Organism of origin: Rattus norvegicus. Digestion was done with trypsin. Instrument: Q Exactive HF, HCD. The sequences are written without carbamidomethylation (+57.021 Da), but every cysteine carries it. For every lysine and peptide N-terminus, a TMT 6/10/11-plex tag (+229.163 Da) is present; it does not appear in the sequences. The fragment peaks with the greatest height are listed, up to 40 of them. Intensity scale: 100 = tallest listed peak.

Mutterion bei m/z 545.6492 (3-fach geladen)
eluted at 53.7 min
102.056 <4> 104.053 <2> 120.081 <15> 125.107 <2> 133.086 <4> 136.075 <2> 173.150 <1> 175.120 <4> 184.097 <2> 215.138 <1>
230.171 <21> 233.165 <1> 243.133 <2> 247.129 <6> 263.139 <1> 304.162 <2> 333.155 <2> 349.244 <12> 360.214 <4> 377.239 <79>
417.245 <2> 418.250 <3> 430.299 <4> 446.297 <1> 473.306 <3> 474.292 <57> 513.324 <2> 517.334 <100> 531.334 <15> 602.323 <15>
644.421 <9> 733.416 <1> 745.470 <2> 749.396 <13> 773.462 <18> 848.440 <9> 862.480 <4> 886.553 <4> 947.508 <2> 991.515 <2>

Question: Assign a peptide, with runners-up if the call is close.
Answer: STLLELFGQIER
Confidence: almost certain, 99%
Other contenders: none found

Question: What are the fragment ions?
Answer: 175.120 (y1 +R); 304.162 (y2 +E); 417.245 (y3 +I); 602.323 (y5 +GQ); 749.396 (y6 +F); 862.480 (y7 +L); 991.515 (y8 +E); 418.250 (b2 +ST); 531.334 (b3 +L); 644.421 (b4 +L); 773.462 (b5 +E); 886.553 (b6 +L); 513.324 (b3-H2O); 745.470 (a5); 333.155 (int. FGQ); 102.056 (imm. E); 120.081 (imm. F); 230.171 (tag ion)

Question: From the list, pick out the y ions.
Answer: y1, y2, y3, y5, y6, y7 and y8.

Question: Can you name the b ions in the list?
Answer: b2, b3, b4, b5 and b6.